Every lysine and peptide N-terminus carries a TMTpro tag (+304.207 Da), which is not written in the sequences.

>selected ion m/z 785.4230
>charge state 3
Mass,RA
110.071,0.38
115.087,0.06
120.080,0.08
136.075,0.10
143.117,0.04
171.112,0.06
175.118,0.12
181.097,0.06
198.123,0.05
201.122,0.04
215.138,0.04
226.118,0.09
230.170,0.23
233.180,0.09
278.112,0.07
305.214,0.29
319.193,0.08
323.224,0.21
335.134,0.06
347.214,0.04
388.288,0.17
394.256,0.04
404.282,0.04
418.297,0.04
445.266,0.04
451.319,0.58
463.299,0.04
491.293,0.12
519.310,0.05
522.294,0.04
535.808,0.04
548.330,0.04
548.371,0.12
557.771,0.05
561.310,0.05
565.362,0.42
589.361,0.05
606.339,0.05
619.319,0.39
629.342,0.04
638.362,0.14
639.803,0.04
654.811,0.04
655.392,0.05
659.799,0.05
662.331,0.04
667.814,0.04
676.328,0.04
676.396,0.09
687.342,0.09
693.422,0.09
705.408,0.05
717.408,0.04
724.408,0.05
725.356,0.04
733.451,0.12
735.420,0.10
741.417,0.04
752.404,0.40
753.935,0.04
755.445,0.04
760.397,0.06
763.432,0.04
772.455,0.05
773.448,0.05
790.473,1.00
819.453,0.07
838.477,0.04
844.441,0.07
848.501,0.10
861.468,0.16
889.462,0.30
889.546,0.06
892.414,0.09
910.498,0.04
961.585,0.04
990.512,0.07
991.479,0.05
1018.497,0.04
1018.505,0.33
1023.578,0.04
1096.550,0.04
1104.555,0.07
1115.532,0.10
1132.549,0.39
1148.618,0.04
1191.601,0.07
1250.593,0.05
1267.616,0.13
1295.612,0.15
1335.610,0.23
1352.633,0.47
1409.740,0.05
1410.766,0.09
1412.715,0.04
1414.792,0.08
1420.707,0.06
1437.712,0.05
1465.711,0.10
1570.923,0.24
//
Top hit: WFNHENYGLVPQNK, almost certain
Calculated mass: 2353.2464 Da
Mass error: +0.3 ppm
Explained intensity: 61%
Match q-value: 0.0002
From protein: Dimethylaniline monooxygenase [N-oxide-forming] 2 (Fmo2, Q8K2I3)
Location: 263-276
Taxon: Mus musculus
Neutral mass: 2353.247 Da
Order not fixed by the main ion series: none
Labelled peaks: Imm-H 110.071; Imm-F 120.080; Imm-Y 136.075; int GL-CO 143.117; int GL 171.112; int PQ-CO 198.123; int PQ 226.118; int NY 278.112; whole tag 305.214; int NYG 335.134; y3(2+) 347.214; y1 451.319; a1 463.299; b1 491.293; y2-NH3 548.330; b6-H2O(2+) 557.771; y2 565.362; b2 638.362; b8-H2O(2+) 667.814; y3-NH3 676.396; y3 693.422; a3 724.408; b3 752.404; y4-NH3 773.448; y4 790.473; a4 861.468; b4 889.462; y5 889.546; a5 990.512; b5 1018.505; a6 1104.555; b6 1132.549; a7 1267.616; b7 1295.612; b8-NH3 1335.610; b8 1352.633; a9 1437.712; b9 1465.711

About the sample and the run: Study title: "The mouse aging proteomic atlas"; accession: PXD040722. The origin of the sample is Mus musculus. Experimental condition: strain: C57BL/6J; genotype: wild type; mixed in run: ages 6, 15, 24 and 30 months. Enzyme used for proteolysis: trypsin. Measured on Orbitrap Fusion Lumos.